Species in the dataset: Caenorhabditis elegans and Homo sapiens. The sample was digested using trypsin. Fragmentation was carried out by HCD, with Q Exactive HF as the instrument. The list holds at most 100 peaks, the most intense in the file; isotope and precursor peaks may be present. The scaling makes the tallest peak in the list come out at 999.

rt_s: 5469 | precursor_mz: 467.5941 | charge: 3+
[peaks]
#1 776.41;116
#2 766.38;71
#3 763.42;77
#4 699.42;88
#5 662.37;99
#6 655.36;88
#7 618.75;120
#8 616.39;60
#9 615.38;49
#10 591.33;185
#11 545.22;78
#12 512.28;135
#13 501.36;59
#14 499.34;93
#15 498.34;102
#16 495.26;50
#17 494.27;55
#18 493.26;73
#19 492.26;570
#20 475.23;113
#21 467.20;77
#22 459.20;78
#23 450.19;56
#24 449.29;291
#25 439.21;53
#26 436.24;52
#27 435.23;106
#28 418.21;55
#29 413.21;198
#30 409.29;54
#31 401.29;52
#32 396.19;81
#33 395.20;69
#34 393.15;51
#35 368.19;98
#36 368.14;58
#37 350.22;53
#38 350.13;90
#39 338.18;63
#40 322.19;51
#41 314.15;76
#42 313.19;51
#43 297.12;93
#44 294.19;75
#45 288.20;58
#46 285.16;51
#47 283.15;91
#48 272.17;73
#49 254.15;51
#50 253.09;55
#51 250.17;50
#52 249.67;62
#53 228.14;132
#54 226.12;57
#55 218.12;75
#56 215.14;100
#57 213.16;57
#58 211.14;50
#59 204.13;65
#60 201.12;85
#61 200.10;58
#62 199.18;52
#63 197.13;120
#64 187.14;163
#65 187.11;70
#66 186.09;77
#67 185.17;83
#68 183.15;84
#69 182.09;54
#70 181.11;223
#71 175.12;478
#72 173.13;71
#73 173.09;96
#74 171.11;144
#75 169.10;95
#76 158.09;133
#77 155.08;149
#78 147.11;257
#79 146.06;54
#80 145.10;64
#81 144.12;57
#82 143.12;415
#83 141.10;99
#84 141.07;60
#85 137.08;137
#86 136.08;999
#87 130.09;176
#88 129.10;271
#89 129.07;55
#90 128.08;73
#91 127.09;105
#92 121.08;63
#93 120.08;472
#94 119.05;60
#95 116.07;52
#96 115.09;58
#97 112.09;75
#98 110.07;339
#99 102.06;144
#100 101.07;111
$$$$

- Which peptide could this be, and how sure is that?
  QANVVINAVGPYR
Probability: 0.99

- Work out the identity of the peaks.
  101.07: a1+
112.09: Imm-R-NH3
136.08: Imm-Y
137.08: Imm-Y iso1
158.09: y1-NH3+
175.12: y1+
182.09: b2-H2O+
200.10: b2+
218.12: y3++
228.14: int AVG
254.15: int VGP
285.16: int ANV
297.12: b3-NH3+
313.19: int NVV
314.15: b3+
338.18: y2+
395.20: b4-H2O+
396.19: b4-NH3+
413.21: b4+
418.21: y3-NH3+
435.23: y3+
475.23: y4-NH3+
492.26: y4+
493.26: y4+ iso1
494.27: b5-H2O+
495.26: b5-NH3+
512.28: b5+
591.33: y5+
662.37: y6+
776.41: y7+

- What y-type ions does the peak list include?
  y1, y2, y3, y4, y5, y6 and y7.